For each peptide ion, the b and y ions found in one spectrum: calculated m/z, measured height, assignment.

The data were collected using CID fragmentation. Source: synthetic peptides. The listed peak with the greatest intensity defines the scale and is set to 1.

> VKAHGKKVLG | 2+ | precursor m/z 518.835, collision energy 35
<pre>
189.123 0.040 (y2)
228.171 0.040 (b2)
247.148 0.010 (b5^2)
288.192 0.020 (y3)
299.208 0.070 (b3)
301.205 0.030 (y6^2)
311.195 0.020 (b6^2)
375.243 0.040 (b7^2)
405.253 0.180 (y8^2)
416.287 0.190 (y4)
424.777 0.210 (b8^2)
436.267 0.150 (b4)
469.301 0.080 (y9^2)
481.319 1.000 (b9^2)
493.288 0.510 (b5)
544.382 0.050 (y5)
601.403 0.210 (y6)
621.383 0.160 (b6)
738.462 0.160 (y7)
749.478 0.140 (b7)
809.499 0.210 (y8)
848.547 0.070 (b8)
</pre>

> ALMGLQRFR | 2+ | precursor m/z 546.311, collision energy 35
<pre>
175.119 0.319 (y1)
185.128 0.234 (b2)
303.677 0.064 (y4^2)
316.169 0.043 (b3)
322.187 0.468 (y2)
360.219 0.128 (y5^2)
373.190 0.234 (b4)
388.730 0.340 (y6^2)
454.250 1.000 (y7^2)
459.255 0.043 (b8^2)
478.288 0.106 (y3)
486.274 0.106 (b5)
510.792 0.362 (y8^2)
606.347 0.170 (y4)
614.333 0.043 (b6)
719.431 0.043 (y5)
770.434 0.681 (b7)
776.453 0.340 (y6)
907.493 0.170 (y7)
917.503 0.745 (b8)
</pre>

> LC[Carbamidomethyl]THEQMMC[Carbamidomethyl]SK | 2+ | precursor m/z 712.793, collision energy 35
<pre>
234.145 0.104 (y2)
274.122 0.090 (b2)
375.170 0.060 (b3)
385.169 0.030 (b6^2)
394.175 0.299 (y3)
450.689 0.015 (b7^2)
457.182 0.030 (y7^2)
512.229 0.284 (b4)
525.216 0.582 (y4)
576.236 1.000 (y9^2)
596.224 0.045 (b9^2)
639.740 0.090 (b10^2)
641.271 0.418 (b5)
656.256 0.911 (y5)
769.330 0.313 (b6)
784.315 0.463 (y6)
900.370 0.224 (b7)
913.358 0.672 (y7)
1031.411 0.239 (b8)
1050.417 0.463 (y8)
1151.464 0.672 (y9)
1191.441 0.224 (b9)
1278.473 0.060 (b10)
</pre>

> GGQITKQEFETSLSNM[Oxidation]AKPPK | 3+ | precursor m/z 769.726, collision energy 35
<pre>
243.109 0.071 (b3)
244.166 0.107 (y2)
341.218 0.679 (y3)
356.193 0.107 (b4)
421.722 0.071 (b8^2)
444.734 0.107 (y8^2)
457.241 0.107 (b5)
469.313 0.143 (y4)
495.256 0.071 (b9^2)
501.276 0.143 (y9^2)
540.350 0.179 (y5)
544.792 0.036 (y10^2)
559.777 0.214 (b10^2)
585.336 0.214 (b6)
595.316 0.143 (y11^2)
610.301 0.071 (b11^2)
653.817 0.250 (b12^2)
659.837 0.286 (y12^2)
687.386 0.286 (y6)
713.394 0.250 (b7)
733.371 1.000 (y13^2)
753.875 0.179 (b14^2)
797.893 0.143 (y14^2)
801.429 0.214 (y7)
810.897 0.071 (b15^2)
842.437 0.179 (b8)
861.922 0.214 (y15^2)
884.415 0.393 (b16^2)
888.461 0.500 (y8)
919.933 0.107 (b17^2)
925.969 0.250 (y16^2)
976.493 0.643 (y17^2)
983.981 0.286 (b18^2)
989.505 0.214 (b9)
1001.545 0.214 (y9)
1032.507 0.214 (b19^2)
1033.035 0.428 (y18^2)
1081.033 0.071 (b20^2)
1088.577 0.143 (y10)
1118.548 0.143 (b10)
1125.575 0.107 (y20^2)
1189.625 0.143 (y11)
1219.595 0.214 (b11)
1306.627 0.071 (b12)
1318.667 0.036 (y12)
1419.711 0.071 (b13)
1506.743 0.071 (b14)
1620.786 0.036 (b15)
</pre>

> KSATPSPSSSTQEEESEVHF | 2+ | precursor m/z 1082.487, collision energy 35
<pre>
303.145 0.040 (y2)
388.219 0.070 (b4)
402.214 0.060 (y3)
531.256 0.020 (y4)
572.304 0.080 (b6)
617.765 0.020 (y10^2)
618.288 0.180 (y5)
644.804 0.050 (b13^2)
661.281 0.020 (y11^2)
669.357 0.030 (b7)
709.326 0.010 (b14^2)
747.331 0.090 (y6)
748.313 0.040 (y13^2)
756.389 0.050 (b8)
773.847 0.040 (b15^2)
796.839 0.110 (y14^2)
840.355 0.030 (y15^2)
843.421 0.040 (b9)
876.373 0.100 (y7)
881.884 0.060 (b17^2)
888.882 0.230 (y16^2)
930.453 0.100 (b10)
931.419 0.040 (b18^2)
939.405 0.110 (y17^2)
974.924 0.040 (y18^2)
999.948 1.000 (b19^2)
1005.416 0.080 (y8)
1018.440 0.460 (y19^2)
1031.500 0.070 (b11)
1133.475 0.020 (y9)
1159.559 0.070 (b12)
1234.522 0.070 (y10)
1288.602 0.090 (b13)
1321.554 0.100 (y11)
1408.586 0.070 (y12)
1417.644 0.110 (b14)
1495.618 0.030 (y13)
1546.687 0.160 (b15)
1592.671 0.260 (y14)
1633.719 0.030 (b16)
1679.703 0.040 (y15)
1762.761 0.210 (b17)
1776.756 0.430 (y16)
1861.830 0.560 (b18)
1877.804 0.040 (y17)
1948.841 0.010 (y18)
</pre>

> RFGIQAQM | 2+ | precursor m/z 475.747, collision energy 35
<pre>
150.058 0.230 (y1)
237.645 0.020 (b4^2)
278.117 0.200 (y2)
301.674 0.100 (b5^2)
304.177 0.060 (b2)
337.193 0.360 (b6^2)
349.154 0.200 (y3)
361.198 0.100 (b3)
401.222 1.000 (b7^2)
590.297 0.030 (y5)
602.341 0.540 (b5)
647.318 0.060 (y6)
673.378 0.730 (b6)
794.387 0.020 (y7)
801.437 0.920 (b7)
</pre>

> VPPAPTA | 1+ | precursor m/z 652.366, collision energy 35
<pre>
197.128 0.030 (b2)
288.155 0.330 (y3)
294.181 0.050 (b3)
365.218 0.690 (b4)
456.245 0.390 (y5)
462.271 0.040 (b5)
553.298 1.000 (y6)
563.319 0.080 (b6)
</pre>

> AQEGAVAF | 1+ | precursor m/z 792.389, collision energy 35
<pre>
329.146 0.060 (b3)
386.167 0.020 (b4)
457.204 0.140 (b5)
464.250 0.030 (y5)
556.273 0.790 (b6)
593.293 0.150 (y6)
627.310 1.000 (b7)
</pre>

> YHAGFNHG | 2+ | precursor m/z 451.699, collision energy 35
<pre>
213.098 0.030 (y2)
301.130 0.870 (b2)
327.141 0.030 (y3)
370.167 0.360 (y7^2)
372.167 0.200 (b3)
414.183 0.190 (b7^2)
429.188 0.050 (b4)
474.210 0.020 (y4)
531.231 0.210 (y5)
602.268 1.000 (y6)
690.299 0.030 (b6)
</pre>

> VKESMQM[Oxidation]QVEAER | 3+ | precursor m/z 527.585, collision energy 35
<pre>
175.119 0.030 (y1)
228.171 0.090 (b2)
252.624 0.010 (y4^2)
302.158 0.020 (y5^2)
304.162 0.040 (y2)
352.176 0.020 (b6^2)
357.213 0.080 (b3)
366.188 0.020 (y6^2)
375.199 0.170 (y3)
425.694 0.080 (b7^2)
439.705 0.130 (y7^2)
444.245 0.040 (b4)
489.723 0.210 (b8^2)
504.241 1.000 (y4)
539.257 0.160 (b9^2)
569.255 0.090 (y9^2)
575.286 0.100 (b5)
603.310 0.320 (y5)
612.771 0.050 (y10^2)
639.297 0.010 (b11^2)
677.292 0.310 (y11^2)
703.344 0.100 (b6)
703.818 0.050 (b12^2)
731.368 0.130 (y6)
741.340 0.080 (y12^2)
850.380 0.080 (b7)
878.404 0.040 (y7)
978.438 0.040 (b8)
1077.507 0.010 (b9)
</pre>

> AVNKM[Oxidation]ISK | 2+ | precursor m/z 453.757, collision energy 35
<pre>
147.113 0.163 (y1)
171.113 0.245 (b2)
234.145 0.204 (y2)
285.156 0.061 (b3)
337.189 0.224 (b6^2)
347.229 0.082 (y3)
368.705 1.000 (y6^2)
380.705 0.061 (b7^2)
413.251 0.204 (b4)
418.239 0.408 (y7^2)
494.264 0.204 (y4)
560.286 0.122 (b5)
622.359 0.286 (y5)
673.370 0.306 (b6)
736.402 0.857 (y6)
760.402 0.245 (b7)
</pre>

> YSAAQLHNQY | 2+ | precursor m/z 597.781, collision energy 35
<pre>
182.081 0.060 (y1)
251.103 0.226 (b2)
310.140 0.036 (y2)
322.140 0.071 (b3)
393.177 0.155 (b4)
401.696 0.024 (y6^2)
424.183 0.107 (y3)
437.214 0.012 (y7^2)
443.214 0.107 (b8^2)
472.733 0.179 (y8^2)
507.244 1.000 (b9^2)
516.249 0.167 (y9^2)
521.235 0.179 (b5)
561.242 0.440 (y4)
634.320 0.131 (b6)
674.326 0.500 (y5)
771.378 0.214 (b7)
802.384 0.393 (y6)
873.421 0.369 (y7)
885.421 0.107 (b8)
944.458 0.524 (y8)
1013.480 0.155 (b9)
1031.490 0.107 (y9)
</pre>

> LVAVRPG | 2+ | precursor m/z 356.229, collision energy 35
<pre>
213.160 0.430 (b2)
214.634 0.040 (y4^2)
284.197 0.040 (b3)
329.193 0.020 (y3)
383.265 0.020 (b4)
428.262 0.060 (y4)
499.299 1.000 (y5)
539.366 0.010 (b5)
598.367 0.020 (y6)
</pre>

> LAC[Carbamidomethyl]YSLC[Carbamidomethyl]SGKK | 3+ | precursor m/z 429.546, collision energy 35
<pre>
185.128 0.100 (b2)
290.150 0.020 (y5^2)
345.159 0.040 (b3)
346.692 0.010 (y6^2)
390.208 0.020 (y7^2)
419.261 0.030 (y4)
471.739 0.090 (y8^2)
508.222 0.010 (b4)
551.755 1.000 (y9^2)
570.762 0.050 (b10^2)
579.292 0.040 (y5)
587.273 0.410 (y10^2)
595.254 0.010 (b5)
</pre>